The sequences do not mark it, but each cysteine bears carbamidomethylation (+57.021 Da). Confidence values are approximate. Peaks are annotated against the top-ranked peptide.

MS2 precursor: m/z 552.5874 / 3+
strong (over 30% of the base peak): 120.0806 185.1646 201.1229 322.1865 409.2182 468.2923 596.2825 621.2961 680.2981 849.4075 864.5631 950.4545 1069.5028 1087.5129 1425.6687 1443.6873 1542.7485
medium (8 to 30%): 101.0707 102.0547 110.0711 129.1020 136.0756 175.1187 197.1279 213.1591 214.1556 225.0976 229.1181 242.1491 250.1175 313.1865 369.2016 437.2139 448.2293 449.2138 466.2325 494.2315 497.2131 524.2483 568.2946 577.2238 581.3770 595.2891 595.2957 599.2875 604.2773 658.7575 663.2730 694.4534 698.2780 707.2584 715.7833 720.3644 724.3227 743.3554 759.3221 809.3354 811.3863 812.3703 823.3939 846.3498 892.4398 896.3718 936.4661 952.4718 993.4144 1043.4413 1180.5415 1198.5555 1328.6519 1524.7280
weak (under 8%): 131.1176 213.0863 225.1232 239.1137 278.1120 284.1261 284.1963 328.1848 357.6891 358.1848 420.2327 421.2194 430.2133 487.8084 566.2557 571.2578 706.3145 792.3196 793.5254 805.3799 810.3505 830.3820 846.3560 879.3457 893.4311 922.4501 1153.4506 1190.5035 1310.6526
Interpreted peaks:
322.1865 y2+
120.0806 imm(F)
680.2981 y5+
596.2825 b5-NH3+
896.3718 y7+
110.0711 imm(H)
449.2138 b4-NH3+
448.2293 b4-H2O+
242.1491 b2+
175.1187 y1+
1043.4413 y8+
743.3554 b6-NH3+
437.2139 y3+
595.2957 b5-H2O+
102.0547 imm(E)
101.0707 a1+
663.2730 y5-NH3+
214.1556 a2+
809.3354 y6+
879.3457 y7-NH3+
830.3820 b7-NH3+
566.2557 y4+
225.1232 b2-NH3+
1190.5035 y9+
792.3196 y6-NH3+
Putative peptide: QISHFFSENEDFR (confidence 0.99)
Chemical formula: C74H102N20O24 | Theoretical neutral mass: 1654.7376 Da | Backbone bonds with an ion: 10 of 12 | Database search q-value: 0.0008 | Order taken from the database: Q1-I2, S3-H4

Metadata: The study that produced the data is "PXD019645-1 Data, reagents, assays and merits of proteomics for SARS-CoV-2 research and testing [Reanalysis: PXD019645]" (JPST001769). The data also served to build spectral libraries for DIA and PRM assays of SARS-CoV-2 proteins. Digestion was done with trypsin. MS instrument: Orbitrap Fusion Lumos.